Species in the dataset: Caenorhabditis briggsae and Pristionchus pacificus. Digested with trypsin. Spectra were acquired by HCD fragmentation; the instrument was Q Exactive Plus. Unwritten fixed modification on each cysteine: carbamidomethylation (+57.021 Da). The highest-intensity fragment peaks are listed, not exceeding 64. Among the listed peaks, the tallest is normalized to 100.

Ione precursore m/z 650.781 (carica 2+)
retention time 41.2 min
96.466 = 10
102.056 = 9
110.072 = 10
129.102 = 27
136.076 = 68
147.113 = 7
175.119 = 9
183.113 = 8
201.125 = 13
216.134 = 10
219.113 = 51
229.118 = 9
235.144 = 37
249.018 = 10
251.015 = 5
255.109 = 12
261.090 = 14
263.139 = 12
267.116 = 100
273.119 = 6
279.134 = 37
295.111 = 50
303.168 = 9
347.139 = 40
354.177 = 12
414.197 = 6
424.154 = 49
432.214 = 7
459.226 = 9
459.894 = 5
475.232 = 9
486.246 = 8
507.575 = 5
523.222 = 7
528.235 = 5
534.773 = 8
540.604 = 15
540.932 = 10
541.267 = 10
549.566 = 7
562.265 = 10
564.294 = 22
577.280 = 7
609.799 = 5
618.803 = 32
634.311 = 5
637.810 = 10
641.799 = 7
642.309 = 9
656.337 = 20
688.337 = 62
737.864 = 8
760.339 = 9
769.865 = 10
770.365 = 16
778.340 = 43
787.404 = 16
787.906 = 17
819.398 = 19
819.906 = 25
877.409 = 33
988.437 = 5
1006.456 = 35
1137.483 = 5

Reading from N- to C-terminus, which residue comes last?
A = alanine.

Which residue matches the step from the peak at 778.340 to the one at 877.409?
For a gap of 99.069, the match is valine (V), with residue mass 99.068.

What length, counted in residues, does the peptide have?
11 amino acid residues.

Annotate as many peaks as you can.
y_3 +PCA 347.14
y_4 +K 475.23
y_5 +S 562.27
y_7 +ES 778.34
y_8 +V 877.41
y_9 +E 1006.46
y_10 +M 1137.48
b_2 +YM 295.11
b_3 +E 424.15
b_4 +V 523.22
y_9-H2O 988.44
a_2 267.12
int(EV-CO) 201.13
int(SK) 216.13
int(EV) 229.12
int(ME) 261.09
int(SSK) 303.17
E immonium 102.06
Y immonium 136.08

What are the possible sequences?
YMEVESSKPCA (99%)

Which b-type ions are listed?
b2, b3 and b4.

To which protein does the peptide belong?
Large ribosomal subunit protein eL20 (WBGene00280219, A0A2A6CM02, Pristionchus pacificus), residues 288 to 298.